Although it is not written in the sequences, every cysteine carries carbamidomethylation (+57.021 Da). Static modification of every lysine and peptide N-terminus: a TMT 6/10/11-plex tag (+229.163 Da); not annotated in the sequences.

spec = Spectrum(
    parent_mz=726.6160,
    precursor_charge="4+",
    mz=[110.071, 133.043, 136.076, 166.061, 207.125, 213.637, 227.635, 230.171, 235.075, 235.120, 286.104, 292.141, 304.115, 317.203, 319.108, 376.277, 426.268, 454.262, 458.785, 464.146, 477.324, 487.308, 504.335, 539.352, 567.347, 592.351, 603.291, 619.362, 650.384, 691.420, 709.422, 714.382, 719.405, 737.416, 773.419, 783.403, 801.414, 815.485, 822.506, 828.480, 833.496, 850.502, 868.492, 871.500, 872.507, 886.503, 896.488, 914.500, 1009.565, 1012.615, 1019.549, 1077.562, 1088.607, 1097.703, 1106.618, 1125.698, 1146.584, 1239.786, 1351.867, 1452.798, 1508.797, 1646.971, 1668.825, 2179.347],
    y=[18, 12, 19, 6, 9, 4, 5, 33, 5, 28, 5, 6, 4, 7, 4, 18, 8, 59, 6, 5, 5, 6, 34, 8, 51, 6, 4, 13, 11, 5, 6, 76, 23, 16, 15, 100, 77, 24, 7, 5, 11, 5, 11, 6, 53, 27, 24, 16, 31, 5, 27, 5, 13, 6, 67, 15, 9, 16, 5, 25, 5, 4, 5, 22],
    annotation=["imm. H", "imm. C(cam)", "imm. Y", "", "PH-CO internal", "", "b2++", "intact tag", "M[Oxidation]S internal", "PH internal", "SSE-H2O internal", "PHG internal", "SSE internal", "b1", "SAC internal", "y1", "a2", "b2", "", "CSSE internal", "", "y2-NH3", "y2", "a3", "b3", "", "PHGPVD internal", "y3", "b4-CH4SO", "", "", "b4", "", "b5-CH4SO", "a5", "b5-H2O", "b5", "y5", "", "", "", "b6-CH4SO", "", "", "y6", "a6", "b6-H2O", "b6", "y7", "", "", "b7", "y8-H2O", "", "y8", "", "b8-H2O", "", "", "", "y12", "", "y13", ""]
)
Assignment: SHLM[Oxidation]SLYSACSSEVPHGPVDQK
P(correct): 99%
Molecular formula: C119[13C]8H201N31[15N]2O40S2
Monoisotopic mass: 2902.4359 Da
Backbone bonds with an ion: 16 of 21
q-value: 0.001
Protein's organism: Homo sapiens
Measured neutral mass: 2902.435 Da

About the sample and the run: The sample was obtained from Homo sapiens. The protease here was trypsin. The data come from Q Exactive HF-X. The peak lists were processed by MaxQuant, which moves fragments of known charge to their 1+ m/z.